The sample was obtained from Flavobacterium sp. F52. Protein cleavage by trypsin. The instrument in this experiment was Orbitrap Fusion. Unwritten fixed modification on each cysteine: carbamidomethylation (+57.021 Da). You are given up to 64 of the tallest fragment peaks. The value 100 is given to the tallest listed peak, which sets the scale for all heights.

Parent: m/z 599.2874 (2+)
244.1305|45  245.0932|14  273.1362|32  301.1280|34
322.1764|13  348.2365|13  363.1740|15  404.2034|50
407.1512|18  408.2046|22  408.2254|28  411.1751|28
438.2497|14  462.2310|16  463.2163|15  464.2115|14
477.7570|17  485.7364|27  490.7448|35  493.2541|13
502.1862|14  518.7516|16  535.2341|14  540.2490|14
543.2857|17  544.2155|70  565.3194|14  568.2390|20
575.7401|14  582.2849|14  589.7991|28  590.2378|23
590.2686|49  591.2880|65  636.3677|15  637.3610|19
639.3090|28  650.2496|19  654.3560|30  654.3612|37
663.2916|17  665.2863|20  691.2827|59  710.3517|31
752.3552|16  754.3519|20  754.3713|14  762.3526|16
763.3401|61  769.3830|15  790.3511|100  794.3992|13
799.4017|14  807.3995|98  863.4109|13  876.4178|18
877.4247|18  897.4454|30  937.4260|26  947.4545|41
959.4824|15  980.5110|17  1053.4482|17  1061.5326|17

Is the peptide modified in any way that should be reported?
No, nothing to report.

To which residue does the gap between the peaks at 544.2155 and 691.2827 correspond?
Gap of 147.0672 observed, consistent with residue mass 147.0684 for phenylalanine (F).

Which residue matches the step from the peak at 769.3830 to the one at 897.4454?
Here the gap is 128.0624, a match for glutamine (Q) with its residue mass of 128.0586.

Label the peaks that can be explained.
790.3511: b6; 544.2155: b4; 691.2827: b5; 244.1305: y2-NH3; 654.3612: y5; 301.1280: b2; 273.1362: a2; 897.4454: y7; 408.2254: y3; 411.1751: b3-H2O; 937.4260: b7; 663.2916: a5; 752.3552: y6-NH3; 762.3526: a6; 769.3830: y6

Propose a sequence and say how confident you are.
HYQDFVFNK [0.99]

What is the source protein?
Leucine-responsive regulatory protein (lrp_3, A0AAC9GIU9, Flavobacterium anhuiense), residues 118 to 126.

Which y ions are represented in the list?
y3, y5, y6 and y7.